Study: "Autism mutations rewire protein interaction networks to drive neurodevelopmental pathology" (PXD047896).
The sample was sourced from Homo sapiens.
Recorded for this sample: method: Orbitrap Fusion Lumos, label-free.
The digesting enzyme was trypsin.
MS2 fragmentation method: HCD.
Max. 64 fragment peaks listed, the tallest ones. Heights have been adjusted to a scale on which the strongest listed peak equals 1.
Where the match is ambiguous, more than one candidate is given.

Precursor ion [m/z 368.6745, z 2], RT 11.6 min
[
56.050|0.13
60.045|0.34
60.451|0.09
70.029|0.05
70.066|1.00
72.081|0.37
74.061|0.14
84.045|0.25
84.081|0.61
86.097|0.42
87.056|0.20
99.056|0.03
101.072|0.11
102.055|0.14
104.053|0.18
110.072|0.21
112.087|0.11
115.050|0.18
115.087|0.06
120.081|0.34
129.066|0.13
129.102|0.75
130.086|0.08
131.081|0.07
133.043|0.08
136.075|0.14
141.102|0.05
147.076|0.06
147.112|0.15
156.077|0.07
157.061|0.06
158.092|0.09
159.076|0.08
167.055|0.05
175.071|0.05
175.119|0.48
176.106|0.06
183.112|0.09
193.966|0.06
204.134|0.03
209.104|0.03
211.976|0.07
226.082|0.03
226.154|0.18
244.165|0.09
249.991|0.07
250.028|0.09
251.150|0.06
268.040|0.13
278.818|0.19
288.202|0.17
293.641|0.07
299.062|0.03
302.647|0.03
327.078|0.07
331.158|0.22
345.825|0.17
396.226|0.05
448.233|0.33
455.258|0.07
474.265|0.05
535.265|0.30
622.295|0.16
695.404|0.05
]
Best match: GGSSC[Carbamidomethyl]LR (prob. 0.98)
Elemental formula: C27H49N11O11S; Monoisotopic mass: 735.3334 Da; Intensity explained: 30%; Bond coverage: 5 of 6; Protein match: CUGBP Elav-like family member 4 (CELF4, Q9BZC1); Residues: 139-145; Residues the ladder does not order: none
Peak assignments:
60.05  Imm-S
86.10  Imm-L/I
87.06  a2
112.09  Imm-R-NH3
115.05  b2
133.04  Imm-C(cam)
158.09  y1-NH3
175.12  y1
288.20  y2
302.65  y5-H2O 2+
331.16  y6-H2O 2+
448.23  y3
535.27  y4
622.30  y5